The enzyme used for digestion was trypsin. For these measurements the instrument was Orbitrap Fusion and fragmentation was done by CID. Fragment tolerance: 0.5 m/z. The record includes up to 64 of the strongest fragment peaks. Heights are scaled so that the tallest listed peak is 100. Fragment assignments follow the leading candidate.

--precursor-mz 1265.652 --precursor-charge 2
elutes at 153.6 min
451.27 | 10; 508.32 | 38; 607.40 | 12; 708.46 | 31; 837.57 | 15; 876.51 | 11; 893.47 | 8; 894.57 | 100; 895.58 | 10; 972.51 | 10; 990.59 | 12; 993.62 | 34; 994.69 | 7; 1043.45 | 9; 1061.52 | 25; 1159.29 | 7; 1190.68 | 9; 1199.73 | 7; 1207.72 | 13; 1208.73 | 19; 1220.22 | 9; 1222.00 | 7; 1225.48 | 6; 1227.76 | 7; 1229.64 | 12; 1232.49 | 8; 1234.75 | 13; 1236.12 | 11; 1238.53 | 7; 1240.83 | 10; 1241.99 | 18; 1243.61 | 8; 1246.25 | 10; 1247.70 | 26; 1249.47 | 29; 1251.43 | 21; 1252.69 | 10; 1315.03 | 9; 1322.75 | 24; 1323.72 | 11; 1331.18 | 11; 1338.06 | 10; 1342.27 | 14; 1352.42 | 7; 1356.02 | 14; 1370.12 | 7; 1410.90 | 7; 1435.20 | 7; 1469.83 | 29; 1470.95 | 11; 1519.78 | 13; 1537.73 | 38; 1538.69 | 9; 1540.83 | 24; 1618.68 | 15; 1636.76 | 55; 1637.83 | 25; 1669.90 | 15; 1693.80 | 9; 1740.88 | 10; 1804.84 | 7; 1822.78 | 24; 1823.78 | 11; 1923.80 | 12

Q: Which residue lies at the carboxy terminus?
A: Lysine, i.e. K.

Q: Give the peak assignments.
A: 451.27 [y(1)], 508.32 [y(2)], 607.40 [y(3)], 708.46 [y(4)], 837.57 [y(5)], 894.57 [y(6)], 993.62 [y(7)], 1207.72 [y(9)], 1322.75 [y(10)], 1469.83 [y(11)], 1540.83 [y(12)], 1669.90 [y(13)], 1740.88 [y(14)], 990.59 [b(9)], 1061.52 [b(10)], 1537.73 [b(14)], 1636.76 [b(15)], 1693.80 [b(16)], 1822.78 [b(17)], 1923.80 [b(18)], 876.51 [y(6)-H2O], 972.51 [b(9)-H2O], 1043.45 [b(10)-H2O], 1519.78 [b(14)-H2O], 1804.84 [b(17)-H2O], 1190.68 [y(9)-NH3 or b(11)-H2O], 895.58 [y(6) isotope], 994.69 [y(7) isotope], 1470.95 [y(11) isotope], 1538.69 [b(14) isotope], 1637.83 [b(15) isotope], 1823.78 [b(17) isotope]

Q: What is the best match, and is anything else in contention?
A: DFIATLEAEAFDDVVGETVGK(tmtpro) 99%